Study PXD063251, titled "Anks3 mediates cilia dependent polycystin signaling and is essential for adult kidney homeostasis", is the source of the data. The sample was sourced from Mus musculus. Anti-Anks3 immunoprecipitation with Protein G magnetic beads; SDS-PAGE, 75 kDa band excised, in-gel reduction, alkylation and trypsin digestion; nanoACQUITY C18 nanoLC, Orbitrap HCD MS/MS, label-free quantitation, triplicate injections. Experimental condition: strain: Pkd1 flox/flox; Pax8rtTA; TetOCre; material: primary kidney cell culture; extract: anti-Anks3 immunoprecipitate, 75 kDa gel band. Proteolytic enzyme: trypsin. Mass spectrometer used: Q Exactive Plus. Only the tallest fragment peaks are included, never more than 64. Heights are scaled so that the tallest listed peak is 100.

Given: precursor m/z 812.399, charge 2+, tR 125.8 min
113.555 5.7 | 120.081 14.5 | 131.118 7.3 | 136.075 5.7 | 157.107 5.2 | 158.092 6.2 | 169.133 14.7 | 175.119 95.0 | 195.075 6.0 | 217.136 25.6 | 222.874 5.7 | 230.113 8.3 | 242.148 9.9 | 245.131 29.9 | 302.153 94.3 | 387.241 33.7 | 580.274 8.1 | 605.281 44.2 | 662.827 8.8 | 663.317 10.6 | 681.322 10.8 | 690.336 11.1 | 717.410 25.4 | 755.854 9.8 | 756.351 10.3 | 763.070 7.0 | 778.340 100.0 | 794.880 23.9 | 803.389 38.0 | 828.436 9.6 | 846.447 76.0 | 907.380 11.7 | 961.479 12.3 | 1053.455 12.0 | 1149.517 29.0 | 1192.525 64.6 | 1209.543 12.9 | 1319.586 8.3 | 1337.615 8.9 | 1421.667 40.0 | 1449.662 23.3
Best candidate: IMGIPEDEQMGLLR with a sodium ion in place of a proton (+21.982 Da); the site is not settled (prob. 90%)
Protein match: Myosin-9 (Myh9, Q8VDD5)
Species: Mus musculus
Measured neutral mass: 1622.783 Da
Annotation:
113.555 5.7 ? | 120.081 14.5 ? | 131.118 7.3 ? | 136.075 5.7 ? | 157.107 5.2 y1-H2O | 158.092 6.2 y1-NH3 | 169.133 14.7 ? | 175.119 95.0 y1 | 195.075 6.0 ? | 217.136 25.6 a2 | 222.874 5.7 ? | 230.113 8.3 ? | 242.148 9.9 ? | 245.131 29.9 b2 | 302.153 94.3 b3 | 387.241 33.7 ? | 580.274 8.1 ? | 605.281 44.2 y10 2+ | 662.827 8.8 ? | 663.317 10.6 b6 | 681.322 10.8 y12-H2O 2+ | 690.336 11.1 y12 2+ | 717.410 25.4 y6 | 755.854 9.8 y13 2+ | 756.351 10.3 y13 2+ M+1 | 763.070 7.0 ? | 778.340 100.0 b7 | 794.880 23.9 ? | 803.389 38.0 prec-H2O 2+ | 828.436 9.6 y7-H2O | 846.447 76.0 y7 | 907.380 11.7 b8 | 961.479 12.3 y8 | 1053.455 12.0 ? | 1149.517 29.0 ? | 1192.525 64.6 y10-NH3 | 1209.543 12.9 y10 | 1319.586 8.3 ? | 1337.615 8.9 ? | 1421.667 40.0 a13 | 1449.662 23.3 b13